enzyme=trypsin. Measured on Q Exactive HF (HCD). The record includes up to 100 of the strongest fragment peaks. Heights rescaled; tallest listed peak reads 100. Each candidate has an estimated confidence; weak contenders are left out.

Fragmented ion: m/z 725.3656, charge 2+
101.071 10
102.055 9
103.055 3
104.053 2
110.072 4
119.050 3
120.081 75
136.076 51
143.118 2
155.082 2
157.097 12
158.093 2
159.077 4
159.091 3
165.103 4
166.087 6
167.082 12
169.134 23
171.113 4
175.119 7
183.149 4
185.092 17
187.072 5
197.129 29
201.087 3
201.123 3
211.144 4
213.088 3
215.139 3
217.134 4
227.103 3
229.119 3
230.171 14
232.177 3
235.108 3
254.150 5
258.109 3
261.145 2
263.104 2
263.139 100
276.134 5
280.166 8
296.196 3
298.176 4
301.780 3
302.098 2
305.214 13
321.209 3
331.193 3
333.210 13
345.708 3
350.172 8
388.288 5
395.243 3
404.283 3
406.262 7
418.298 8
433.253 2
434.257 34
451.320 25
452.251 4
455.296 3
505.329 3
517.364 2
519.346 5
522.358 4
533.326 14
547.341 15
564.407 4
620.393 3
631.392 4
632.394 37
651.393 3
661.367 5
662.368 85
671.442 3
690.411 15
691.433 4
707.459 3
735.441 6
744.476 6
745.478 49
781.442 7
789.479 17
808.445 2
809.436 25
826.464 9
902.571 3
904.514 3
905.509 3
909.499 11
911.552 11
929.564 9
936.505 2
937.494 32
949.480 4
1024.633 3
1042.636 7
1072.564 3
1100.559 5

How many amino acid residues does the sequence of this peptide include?
Length: 9 residues.

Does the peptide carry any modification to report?
Yes. Modification list: a TMTpro tag on the N-terminus.

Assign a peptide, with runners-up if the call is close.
{"[+304.2071]-ELDFQYSPF": 0.99}

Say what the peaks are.
Imm-Q = 101.071; Imm-E = 102.055; Imm-F = 120.081; Imm-Y = 136.076; int SP-28 = 157.097; y1 = 166.087; int SP-18 = 167.082; int SP = 185.092; int LD-28 = 201.123; int LD = 229.119; int DF-28 = 235.108; int DF = 263.104; y2 = 263.139; int FQ = 276.134; whole tag = 305.214; y3 = 350.172; a1 = 406.262; b1 = 434.257; a2 = 519.346; b2 = 547.341; b3 = 662.368; a4 = 781.442; b4 = 809.436; a5 = 909.499; b5 = 937.494; a6 = 1072.564; b6 = 1100.559

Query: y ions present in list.
y1, y2 and y3.

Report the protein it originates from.
Uncharacterized protein F15D2.27 (F15D2.27, Q9C7R5), residues 552 to 560 (other genes whose proteins hold it: 8).

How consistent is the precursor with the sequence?
theoretical_mz=725.3647; error=+1.2 ppm.

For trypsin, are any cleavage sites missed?
There are none.